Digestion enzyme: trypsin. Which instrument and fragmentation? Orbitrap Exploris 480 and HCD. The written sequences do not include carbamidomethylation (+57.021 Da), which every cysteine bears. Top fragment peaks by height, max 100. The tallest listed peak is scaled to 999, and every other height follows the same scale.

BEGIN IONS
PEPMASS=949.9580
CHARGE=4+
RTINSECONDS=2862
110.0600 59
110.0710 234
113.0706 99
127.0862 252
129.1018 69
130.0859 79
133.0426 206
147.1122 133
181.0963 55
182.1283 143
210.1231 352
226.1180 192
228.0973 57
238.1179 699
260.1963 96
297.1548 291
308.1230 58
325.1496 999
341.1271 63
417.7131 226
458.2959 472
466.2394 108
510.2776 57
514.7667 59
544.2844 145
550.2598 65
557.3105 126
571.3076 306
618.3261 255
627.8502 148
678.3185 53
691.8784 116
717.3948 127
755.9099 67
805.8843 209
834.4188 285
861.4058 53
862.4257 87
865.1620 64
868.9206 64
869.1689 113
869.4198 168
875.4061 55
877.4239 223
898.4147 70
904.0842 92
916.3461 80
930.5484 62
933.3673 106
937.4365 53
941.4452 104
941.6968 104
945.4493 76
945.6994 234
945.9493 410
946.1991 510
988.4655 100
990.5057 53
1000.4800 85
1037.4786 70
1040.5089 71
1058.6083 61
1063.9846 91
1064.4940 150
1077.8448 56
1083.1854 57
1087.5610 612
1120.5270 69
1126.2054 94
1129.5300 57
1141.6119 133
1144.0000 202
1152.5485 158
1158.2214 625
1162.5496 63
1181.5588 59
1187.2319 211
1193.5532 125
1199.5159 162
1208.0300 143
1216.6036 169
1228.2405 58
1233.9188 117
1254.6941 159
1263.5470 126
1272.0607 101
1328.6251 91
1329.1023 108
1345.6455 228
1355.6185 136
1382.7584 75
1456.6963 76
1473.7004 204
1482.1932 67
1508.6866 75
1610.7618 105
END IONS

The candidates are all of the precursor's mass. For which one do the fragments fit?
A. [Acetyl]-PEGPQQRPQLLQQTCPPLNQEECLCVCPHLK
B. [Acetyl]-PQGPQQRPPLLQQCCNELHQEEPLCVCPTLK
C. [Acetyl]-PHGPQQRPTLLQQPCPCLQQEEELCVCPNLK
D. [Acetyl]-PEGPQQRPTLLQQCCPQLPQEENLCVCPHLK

B, that is, [Acetyl]-PQGPQQRPPLLQQCCNELHQEEPLCVCPTLK.

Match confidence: 0.99
What each peak is: 110.0710 imm(H), 129.1018 y1-H2O, 130.0859 y1-NH3, 133.0426 imm(C(cam)), 147.1122 y1, 226.1180 internal PQ, 260.1963 y2, 297.1548 a3, 308.1230 b3-NH3, 325.1496 b3, 417.7131 b7++, 458.2959 y4, 466.2394 b8++, 510.2776 internal PQQR, 514.7667 b9++, 544.2844 y9++, 550.2598 b5, 571.3076 b10++, 618.3261 y5, 627.8502 b11++, 678.3185 b6, 691.8784 b12++, 717.3948 y6, 755.9099 b13++, 805.8843 y13++, 834.4188 b7, 862.4257 y14++, 868.9206 y28++++, 869.1689 y28++++ 13C, 869.4198 y28++++ 13C2, 877.4239 y7, 904.0842 b22+++, 945.4493 precursor-H2O++++, 945.6994 precursor-NH3++++, 945.9493 precursor-NH3++++ 13C, 946.1991 precursor-NH3++++ 13C2, 988.4655 y24+++, 990.5057 y8, 1037.4786 b17++, 1063.9846 y17++, 1064.4940 y17++ 13C, 1083.1854 y26+++, 1087.5610 y9, 1141.6119 b10, 1144.0000 y18++, 1158.2214 y28+++, 1162.5496 b19++, 1199.5159 y19-NH3++, 1208.0300 y19++, 1216.6036 y10, 1254.6941 b11, 1263.5470 y20-NH3++, 1272.0607 y20++, 1345.6455 y11, 1355.6185 b22++, 1382.7584 b12, 1473.7004 y12, 1482.1932 y24++, 1610.7618 y13